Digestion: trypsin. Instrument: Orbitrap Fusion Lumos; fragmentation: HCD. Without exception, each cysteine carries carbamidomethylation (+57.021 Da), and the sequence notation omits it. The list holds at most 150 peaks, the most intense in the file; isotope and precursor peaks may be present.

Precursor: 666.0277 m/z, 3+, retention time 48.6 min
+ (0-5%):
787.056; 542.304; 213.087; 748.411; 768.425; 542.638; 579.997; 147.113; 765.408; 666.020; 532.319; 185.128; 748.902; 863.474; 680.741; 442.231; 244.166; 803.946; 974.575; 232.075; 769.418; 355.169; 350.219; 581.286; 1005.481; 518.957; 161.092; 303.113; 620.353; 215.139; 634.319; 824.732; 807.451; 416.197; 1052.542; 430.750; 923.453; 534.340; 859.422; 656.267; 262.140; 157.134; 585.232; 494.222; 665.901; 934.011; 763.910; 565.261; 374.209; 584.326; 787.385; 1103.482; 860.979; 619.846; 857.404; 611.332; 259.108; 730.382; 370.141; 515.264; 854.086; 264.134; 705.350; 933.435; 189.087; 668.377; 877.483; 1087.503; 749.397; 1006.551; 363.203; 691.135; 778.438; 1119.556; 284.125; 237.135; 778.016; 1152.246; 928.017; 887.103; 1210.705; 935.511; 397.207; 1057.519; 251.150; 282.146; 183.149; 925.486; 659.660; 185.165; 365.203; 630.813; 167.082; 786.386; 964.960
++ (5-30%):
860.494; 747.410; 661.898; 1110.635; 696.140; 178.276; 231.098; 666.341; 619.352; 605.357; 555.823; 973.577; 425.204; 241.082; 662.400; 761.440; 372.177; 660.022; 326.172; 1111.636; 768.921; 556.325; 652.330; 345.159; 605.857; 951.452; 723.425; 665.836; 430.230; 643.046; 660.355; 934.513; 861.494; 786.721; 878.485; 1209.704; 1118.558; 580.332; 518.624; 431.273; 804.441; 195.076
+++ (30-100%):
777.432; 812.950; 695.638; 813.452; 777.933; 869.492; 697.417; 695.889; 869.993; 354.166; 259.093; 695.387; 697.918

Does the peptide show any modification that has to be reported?
No, nothing to report.

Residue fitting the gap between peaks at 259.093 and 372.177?
Taking the difference yields 113.084, in agreement with leucine or isoleucine (L/I), residue mass 113.084.

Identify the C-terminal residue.
Lysine (K)

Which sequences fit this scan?
EELACALVHILQSTGRAK
Posterior probability: 0.99
Other possibilities: none found

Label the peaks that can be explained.
147.113 -> y1, 431.273 -> y4, 532.319 -> y5, 619.352 -> y6, 747.410 -> y7, 374.209 -> y7(2+), 860.494 -> y8, 430.750 -> y8(2+), 973.577 -> y9, 1110.635 -> y10, 555.823 -> y10(2+), 1209.704 -> y11, 605.357 -> y11(2+), 661.898 -> y12(2+), 697.417 -> y13(2+), 777.432 -> y14(2+), 812.950 -> y15(2+), 542.304 -> y15(3+), 869.492 -> y16(2+), 579.997 -> y16(3+), 934.011 -> y17(2+), 259.093 -> b2, 372.177 -> b3, 925.486 -> b17(2+), 730.382 -> y7-NH3, 365.203 -> y7-H2O(2+), 768.425 -> y14-H2O(2+), 768.921 -> y14-NH3(2+), 803.946 -> y15-H2O(2+), 804.441 -> y15-NH3(2+), 860.979 -> y16-NH3(2+), 241.082 -> b2-H2O, 354.166 -> b3-H2O, 425.204 -> b4-H2O, 585.232 -> b5-H2O, 656.267 -> b6-H2O, 1005.481 -> b9-H2O, 1118.558 -> b10-H2O, 231.098 -> a2, 660.022 -> parent-H2O(3+), 157.134 -> int LA-CO, 161.092 -> int ST-CO, 185.128 -> int LA, 189.087 -> int ST, 232.075 -> int AC, 237.135 -> int VH, 251.150 -> int HI, 303.113 -> int ACA, 345.159 -> int LAC, 350.219 -> int LVH, 416.197 -> int LACA, 430.230 -> int LQST, 355.169 -> b3-H2O isotope, 542.638 -> y15(3+) isotope, 556.325 -> y10(2+) isotope, 580.332 -> y16(3+) isotope, 605.857 -> y11(2+) isotope, 620.353 -> y6 isotope, 660.355 -> parent-H2O(3+) isotope, 662.400 -> y12(2+) isotope, 697.918 -> y13(2+) isotope, 748.411 -> y7 isotope, 769.418 -> y14-NH3(2+) isotope, 777.933 -> y14(2+) isotope, 778.438 -> y14(2+) 2nd isotope, 813.452 -> y15(2+) isotope, 861.494 -> y8 isotope, 869.993 -> y16(2+) isotope, 974.575 -> y9 isotope, 1111.636 -> y10 isotope, 1119.556 -> b10-H2O isotope, 1210.705 -> y11 isotope